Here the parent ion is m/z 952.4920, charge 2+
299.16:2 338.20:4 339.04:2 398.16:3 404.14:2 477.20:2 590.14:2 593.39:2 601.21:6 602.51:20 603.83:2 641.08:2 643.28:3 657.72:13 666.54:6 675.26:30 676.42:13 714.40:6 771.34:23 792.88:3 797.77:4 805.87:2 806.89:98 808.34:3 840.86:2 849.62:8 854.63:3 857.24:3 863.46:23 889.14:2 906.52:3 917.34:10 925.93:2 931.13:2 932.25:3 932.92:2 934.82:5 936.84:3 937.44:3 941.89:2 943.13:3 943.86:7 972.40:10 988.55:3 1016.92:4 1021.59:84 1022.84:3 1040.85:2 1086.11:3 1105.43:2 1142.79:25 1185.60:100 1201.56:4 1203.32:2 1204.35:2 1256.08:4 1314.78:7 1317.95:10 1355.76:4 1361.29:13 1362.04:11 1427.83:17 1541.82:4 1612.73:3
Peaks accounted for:
806.89	b13++
1142.79	y11-H2O
863.46	b14++
771.34	b12++
1427.83	b11
972.40	b6
1314.78	b10
1201.56	b9
1541.82	b12
643.28	b3
1612.73	b13
477.20	y4
Best hit: [TMT6plex]-HLYTLDGGDIINALC[Carbamidomethyl] 99%
Mods: a TMT 6/10/11-plex tag on the N-terminus and carbamidomethylation on C15
Elemental formula: C81[13C]4H135N20[15N]O26S
Calculated monoisotopic mass: 1902.9712 Da
Explained intensity: 33%
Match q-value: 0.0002
From protein: Small ribosomal subunit protein RACK1 (Rack1, P68040)
Protein's organism: Mus musculus
Cleavage: one end was not made by the enzyme
Order not shown by the fragments: H1-Y3, T4-D6, G7-D9

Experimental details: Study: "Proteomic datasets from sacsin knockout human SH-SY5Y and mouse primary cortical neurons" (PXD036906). Species of origin: Mus musculus. Enzyme used for proteolysis: trypsin. MS/MS fragmentation: CID. MS2 resolution: low (0.5 m/z tolerance).